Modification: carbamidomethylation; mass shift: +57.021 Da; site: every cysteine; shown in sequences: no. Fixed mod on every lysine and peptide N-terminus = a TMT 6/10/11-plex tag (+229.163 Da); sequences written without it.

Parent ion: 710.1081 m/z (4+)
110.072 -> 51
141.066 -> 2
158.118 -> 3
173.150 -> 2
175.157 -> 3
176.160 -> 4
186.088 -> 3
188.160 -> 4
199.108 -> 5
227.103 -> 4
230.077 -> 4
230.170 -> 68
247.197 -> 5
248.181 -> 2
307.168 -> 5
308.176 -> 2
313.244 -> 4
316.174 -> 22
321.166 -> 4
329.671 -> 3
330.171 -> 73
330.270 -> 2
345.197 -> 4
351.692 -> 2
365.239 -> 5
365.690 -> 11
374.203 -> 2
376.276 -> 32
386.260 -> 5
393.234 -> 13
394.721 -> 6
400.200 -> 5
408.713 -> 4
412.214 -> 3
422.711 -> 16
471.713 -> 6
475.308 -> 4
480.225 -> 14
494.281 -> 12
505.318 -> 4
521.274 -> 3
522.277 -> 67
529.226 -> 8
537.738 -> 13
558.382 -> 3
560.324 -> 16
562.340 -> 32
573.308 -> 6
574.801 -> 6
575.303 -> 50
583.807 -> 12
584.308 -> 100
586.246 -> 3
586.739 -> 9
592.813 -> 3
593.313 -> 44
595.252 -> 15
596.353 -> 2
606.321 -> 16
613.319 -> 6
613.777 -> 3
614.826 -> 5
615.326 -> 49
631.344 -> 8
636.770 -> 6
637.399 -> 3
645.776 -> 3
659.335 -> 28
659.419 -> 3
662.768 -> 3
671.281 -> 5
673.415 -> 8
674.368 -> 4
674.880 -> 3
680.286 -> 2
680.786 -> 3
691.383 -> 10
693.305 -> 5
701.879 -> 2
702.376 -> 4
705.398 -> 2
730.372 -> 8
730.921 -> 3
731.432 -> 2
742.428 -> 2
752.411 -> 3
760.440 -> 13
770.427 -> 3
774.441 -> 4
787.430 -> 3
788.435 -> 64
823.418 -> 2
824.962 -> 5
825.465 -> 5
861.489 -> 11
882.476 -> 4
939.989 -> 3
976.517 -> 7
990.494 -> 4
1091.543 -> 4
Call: YEHANDDDTSLKSDPEGEK
Conf.: very strong, 99%
Modified residues: only the fixed ones
Calculated mass: 2836.3971 Da
Precursor mass error: +2.2 ppm
Protein match: Pyridoxal-dependent decarboxylase domain-containing protein 1 (Pdxdc1, Q99K01)
Residues: 525-543
Precursor neutral mass: 2836.403 Da
Identified fragments:
ion	m/z
y1	376.28
y2	505.32
y3	562.34
y4	691.38
y5	788.44
y5++	394.72
y7	990.49
y9++	730.92
y10++	774.44
y11++	824.96
y12++	882.48
y13++	939.99
b1	393.23
b2	522.28
b3	659.34
b3++	330.17
b4	730.37
b4++	365.69
b5++	422.71
b6++	480.23
b7++	537.74
b8++	595.25
b9++	645.78
y5-H2O	770.43
b3-H2O++	321.17
b6-NH3++	471.71
b7-NH3++	529.23
b8-H2O++	586.25
b8-NH3++	586.74
b9-H2O++	636.77
b10-H2O++	680.29
a1	365.24
a2	494.28
a3	631.34
a4	702.38
AN internal	186.09
PE-CO internal	199.11
PE internal	227.10
ND internal	230.08
SLK internal	558.38
KSD internal	560.32
imm H	110.07
intact tag	230.17
b10-H2O++ isotope	680.79
y11++ isotope	825.47

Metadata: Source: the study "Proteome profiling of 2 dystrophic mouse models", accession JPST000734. The material is from Mus musculus. Conditions of this sample: strain: C57BL/6 background; material: tibialis anterior muscle; health: mixed: healthy and Duchenne muscular dystrophy models; time: 16 weeks of age; multiplexed genotypes: wild type, mdx, mdx52 (3 mice each); fraction: IEF fraction 25. The proteins underwent trypsin digestion. Instrument: Q Exactive, HCD.